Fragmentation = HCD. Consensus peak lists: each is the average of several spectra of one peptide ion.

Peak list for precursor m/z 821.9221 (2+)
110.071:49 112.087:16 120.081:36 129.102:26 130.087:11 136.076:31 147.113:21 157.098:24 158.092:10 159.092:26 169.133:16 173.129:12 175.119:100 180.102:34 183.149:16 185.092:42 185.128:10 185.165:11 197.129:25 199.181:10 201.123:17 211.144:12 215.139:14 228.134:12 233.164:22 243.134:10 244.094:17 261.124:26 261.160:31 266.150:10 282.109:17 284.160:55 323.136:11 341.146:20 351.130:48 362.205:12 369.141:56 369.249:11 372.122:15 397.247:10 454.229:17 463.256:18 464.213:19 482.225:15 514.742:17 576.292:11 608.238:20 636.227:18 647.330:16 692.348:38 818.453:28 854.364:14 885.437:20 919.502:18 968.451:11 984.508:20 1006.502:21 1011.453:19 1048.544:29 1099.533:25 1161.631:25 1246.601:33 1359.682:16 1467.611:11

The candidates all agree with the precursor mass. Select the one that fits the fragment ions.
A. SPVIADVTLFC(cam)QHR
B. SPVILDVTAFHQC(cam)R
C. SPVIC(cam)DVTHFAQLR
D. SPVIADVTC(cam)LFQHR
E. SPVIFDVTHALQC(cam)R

Answer: E
Compare the matched b and y ions: 6 for A, 6 for B, 6 for C, 6 for D and 11 for E.

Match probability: 0.99
Peak assignments: 175.119 (y1) | 576.292 (y4) | 647.330 (y5) | 885.437 (y7) | 984.508 (y8) | 1099.533 (y9) | 1246.601 (y10) | 1359.682 (y11) | 185.092 (b2) | 284.160 (b3) | 397.247 (b4) | 158.092 (y1-NH3) | 266.150 (b3-H2O) | 157.098 (a2) | 369.249 (a4) | 110.071 (Imm-H) | 112.087 (Imm-R-NH3) | 120.081 (Imm-F)